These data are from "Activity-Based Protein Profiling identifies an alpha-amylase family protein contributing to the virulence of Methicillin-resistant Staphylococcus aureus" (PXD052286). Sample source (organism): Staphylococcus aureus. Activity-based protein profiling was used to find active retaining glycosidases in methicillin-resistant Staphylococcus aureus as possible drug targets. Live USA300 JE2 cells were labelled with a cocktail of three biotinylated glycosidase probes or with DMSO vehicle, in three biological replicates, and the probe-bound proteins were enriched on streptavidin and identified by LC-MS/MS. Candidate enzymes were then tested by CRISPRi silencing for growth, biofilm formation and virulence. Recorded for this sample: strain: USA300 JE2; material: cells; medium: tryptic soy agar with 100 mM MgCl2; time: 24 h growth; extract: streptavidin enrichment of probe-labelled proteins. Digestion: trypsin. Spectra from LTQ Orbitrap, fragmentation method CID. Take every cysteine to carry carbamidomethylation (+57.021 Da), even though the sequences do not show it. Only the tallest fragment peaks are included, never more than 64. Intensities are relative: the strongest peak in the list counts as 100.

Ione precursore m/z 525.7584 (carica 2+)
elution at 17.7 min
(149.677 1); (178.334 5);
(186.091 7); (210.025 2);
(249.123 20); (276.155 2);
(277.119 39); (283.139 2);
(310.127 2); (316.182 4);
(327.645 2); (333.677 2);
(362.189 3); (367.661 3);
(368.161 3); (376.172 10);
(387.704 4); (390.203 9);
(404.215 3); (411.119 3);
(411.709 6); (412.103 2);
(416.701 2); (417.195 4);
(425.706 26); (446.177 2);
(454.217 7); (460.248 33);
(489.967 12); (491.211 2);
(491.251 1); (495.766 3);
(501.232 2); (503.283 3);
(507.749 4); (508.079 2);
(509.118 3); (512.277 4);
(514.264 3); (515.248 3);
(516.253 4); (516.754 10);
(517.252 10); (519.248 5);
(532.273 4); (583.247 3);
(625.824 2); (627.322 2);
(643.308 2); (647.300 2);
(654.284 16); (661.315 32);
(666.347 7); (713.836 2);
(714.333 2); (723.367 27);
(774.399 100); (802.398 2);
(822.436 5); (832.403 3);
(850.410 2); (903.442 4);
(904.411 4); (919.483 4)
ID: FEIEQQEK (confidence 0.99)
Modifications: none | Precursor error: -0.7 ppm | Cleavages seen: 7 of 7 | Neutral mass: 1049.502 Da | Order taken from the database: none
Fragment annotation: 276.155: y2 | 404.215: y3 | 532.273: y4 | 661.315: y5 | 774.399: y6 | 387.704: y6^2 | 903.442: y7 | 277.119: b2 | 390.203: b3 | 519.248: b4 | 647.300: b5 | 904.411: b7 | 514.264: y4-H2O | 515.248: y4-NH3 | 643.308: y5-H2O | 501.232: b4-H2O | 249.123: a2 | 491.251: a4 | 516.754: parent-H2O^2 | 517.252: parent-H2O^2 13C